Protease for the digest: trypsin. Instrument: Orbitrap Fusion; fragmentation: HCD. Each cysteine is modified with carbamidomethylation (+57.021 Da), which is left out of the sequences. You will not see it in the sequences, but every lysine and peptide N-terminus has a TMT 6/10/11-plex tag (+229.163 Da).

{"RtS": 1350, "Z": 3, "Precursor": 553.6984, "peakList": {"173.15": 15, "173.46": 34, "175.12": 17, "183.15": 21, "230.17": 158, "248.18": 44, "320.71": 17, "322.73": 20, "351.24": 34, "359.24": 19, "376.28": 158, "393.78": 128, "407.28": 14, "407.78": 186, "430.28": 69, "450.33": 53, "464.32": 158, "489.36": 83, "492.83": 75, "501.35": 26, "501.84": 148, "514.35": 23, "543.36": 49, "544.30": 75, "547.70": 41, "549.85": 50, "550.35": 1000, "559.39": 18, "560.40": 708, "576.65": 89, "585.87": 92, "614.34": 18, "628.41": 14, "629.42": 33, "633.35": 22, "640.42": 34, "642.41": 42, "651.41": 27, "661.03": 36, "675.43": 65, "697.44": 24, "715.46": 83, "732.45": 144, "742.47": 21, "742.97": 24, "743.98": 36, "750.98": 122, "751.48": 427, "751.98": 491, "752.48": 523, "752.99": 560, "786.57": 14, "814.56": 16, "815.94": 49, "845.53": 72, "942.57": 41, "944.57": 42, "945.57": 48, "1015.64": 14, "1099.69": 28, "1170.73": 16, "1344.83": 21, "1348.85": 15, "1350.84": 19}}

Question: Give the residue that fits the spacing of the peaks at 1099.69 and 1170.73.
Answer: Measured gap 71.04 versus residue mass 71.04: a match to alanine (A).

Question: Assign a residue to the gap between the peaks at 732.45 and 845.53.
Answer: The difference is 113.08, which corresponds to leucine or isoleucine (L/I), residue mass 113.08.

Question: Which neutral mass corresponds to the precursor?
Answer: Neutral mass = 3 × (m/z − 1.00728) = 1658.073 Da.

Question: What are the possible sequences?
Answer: GKGILGN[Deamidated]AIK, firm, 99%

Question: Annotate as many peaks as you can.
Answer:
b7++	550.35
y3	560.40
b4++	407.78
b5++	464.32
whole tag	230.17
y1	376.28
y5	732.45
b8++	585.87
y2	489.36
b6++	492.83
y6	845.53
y4	675.43
b9++	642.41
prec-H2O+++	547.70
b3++	351.24
b7	1099.69
b2++	322.73
b4	814.56
b8	1170.73
a4	786.57
y8	1015.64